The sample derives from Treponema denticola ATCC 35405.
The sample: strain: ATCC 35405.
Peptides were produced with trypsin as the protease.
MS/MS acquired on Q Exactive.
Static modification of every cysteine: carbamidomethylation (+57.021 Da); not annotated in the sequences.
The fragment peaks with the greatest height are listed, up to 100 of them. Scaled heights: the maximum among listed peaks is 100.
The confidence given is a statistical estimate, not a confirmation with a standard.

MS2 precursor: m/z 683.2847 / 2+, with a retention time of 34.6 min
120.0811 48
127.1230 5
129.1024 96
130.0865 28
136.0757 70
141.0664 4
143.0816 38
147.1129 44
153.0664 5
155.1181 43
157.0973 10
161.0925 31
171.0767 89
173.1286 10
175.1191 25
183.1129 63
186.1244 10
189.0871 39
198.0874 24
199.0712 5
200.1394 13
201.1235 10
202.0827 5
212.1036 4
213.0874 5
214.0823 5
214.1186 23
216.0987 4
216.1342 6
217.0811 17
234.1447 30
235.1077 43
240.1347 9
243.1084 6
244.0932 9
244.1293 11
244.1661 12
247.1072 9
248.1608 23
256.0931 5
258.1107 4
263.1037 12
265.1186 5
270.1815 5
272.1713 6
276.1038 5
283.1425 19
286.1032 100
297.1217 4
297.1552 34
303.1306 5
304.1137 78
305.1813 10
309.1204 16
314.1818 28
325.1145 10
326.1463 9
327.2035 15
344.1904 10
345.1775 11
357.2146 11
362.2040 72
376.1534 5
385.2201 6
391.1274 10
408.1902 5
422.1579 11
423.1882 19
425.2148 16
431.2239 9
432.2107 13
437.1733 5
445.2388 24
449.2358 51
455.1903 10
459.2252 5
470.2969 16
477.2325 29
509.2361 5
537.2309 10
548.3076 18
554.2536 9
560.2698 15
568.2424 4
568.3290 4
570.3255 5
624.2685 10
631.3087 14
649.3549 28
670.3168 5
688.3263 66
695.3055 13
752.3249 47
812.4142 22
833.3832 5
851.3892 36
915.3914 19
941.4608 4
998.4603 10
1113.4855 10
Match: STDFYGAM[Oxidation]DGASK (99%)
PTMs: oxidation on M8 | Calculated monoisotopic mass: 1364.5554 Da | Backbone bonds with an ion: 11 of 12 | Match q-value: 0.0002 | Species: Treponema denticola | Order taken from the database: S1-T2
Annotation: 286.1032 is b3-H2O | 129.1024 is y1-H2O | 171.0767 is b2-H2O | 304.1137 is b3 | 362.2040 is y4 | 136.0757 is immonium Y | 688.3263 is y8-CH4SO | 120.0811 is immonium F | 752.3249 is y8 | 147.1129 is y1 | 189.0871 is b2 | 851.3892 is y9-CH4SO | 161.0925 is a2 | 234.1447 is y2 | 477.2325 is y5 | 130.0865 is y1-NH3 | 198.0874 is internal-GAS-H2O | 915.3914 is y9 | 560.2698 is y6-CH4SO | 631.3087 is y7-CH4SO | 695.3055 is y7 | 345.1775 is y4-NH3 | 305.1813 is y3 | 624.2685 is y6 | 1113.4855 is y11-CH4SO | 998.4603 is y10-CH4SO | 344.1904 is y4-H2O | 391.1274 is internal-GAM[Oxidation]D | 244.0932 is internal-DGA | 216.1342 is y2-H2O | 276.1038 is internal-GAM[Oxidation] | 459.2252 is y5-H2O | 216.0987 is internal-GAS